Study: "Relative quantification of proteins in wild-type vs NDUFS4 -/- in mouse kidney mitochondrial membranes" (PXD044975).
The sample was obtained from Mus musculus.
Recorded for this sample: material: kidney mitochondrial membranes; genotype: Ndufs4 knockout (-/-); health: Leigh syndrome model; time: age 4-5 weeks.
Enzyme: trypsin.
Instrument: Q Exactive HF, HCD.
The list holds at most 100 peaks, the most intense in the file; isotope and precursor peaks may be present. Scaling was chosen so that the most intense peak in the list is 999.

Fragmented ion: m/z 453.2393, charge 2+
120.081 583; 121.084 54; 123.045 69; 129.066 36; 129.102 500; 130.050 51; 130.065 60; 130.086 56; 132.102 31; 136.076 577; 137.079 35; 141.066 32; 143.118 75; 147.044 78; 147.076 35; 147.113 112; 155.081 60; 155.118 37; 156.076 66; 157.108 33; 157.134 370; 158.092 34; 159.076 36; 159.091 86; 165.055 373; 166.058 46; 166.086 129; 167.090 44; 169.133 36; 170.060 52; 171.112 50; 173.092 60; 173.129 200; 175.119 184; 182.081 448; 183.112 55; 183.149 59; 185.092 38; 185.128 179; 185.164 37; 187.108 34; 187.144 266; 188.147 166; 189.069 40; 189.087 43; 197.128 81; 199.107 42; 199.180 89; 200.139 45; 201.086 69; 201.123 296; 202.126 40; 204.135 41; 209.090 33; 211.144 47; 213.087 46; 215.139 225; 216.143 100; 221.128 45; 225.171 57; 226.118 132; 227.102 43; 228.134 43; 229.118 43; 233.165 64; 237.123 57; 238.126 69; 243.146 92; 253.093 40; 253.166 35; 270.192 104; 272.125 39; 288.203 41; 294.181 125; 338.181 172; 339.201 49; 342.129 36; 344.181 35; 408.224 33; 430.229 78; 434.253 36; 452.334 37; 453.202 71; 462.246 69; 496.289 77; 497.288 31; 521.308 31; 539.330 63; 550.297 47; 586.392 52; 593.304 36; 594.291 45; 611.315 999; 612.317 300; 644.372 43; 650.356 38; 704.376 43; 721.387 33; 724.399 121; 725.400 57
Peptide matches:
1. RLPEDLY - 90%
Molecular formula: C41H64N10O13; Calculated monoisotopic mass: 904.4654 Da; Error: -1.5 ppm; Matched intensity: 28%; Protein: Cytochrome b-c1 complex subunit 7 (Uqcrb, Q9D855); Location: 50-56; Order not shown by the fragments: R1-L2, P3-E4
Ions assigned: {"136.076": "immonium Y", "137.079": "immonium Y isotope", "182.081": "y1", "253.166": "b2-NH3", "270.192": "b2", "342.129": "PED internal", "496.289": "b4", "497.288": "b4 isotope", "593.304": "b5-H2O", "594.291": "b5-NH3", "611.315": "b5", "612.317": "b5 isotope", "724.399": "b6", "725.400": "b6 isotope"}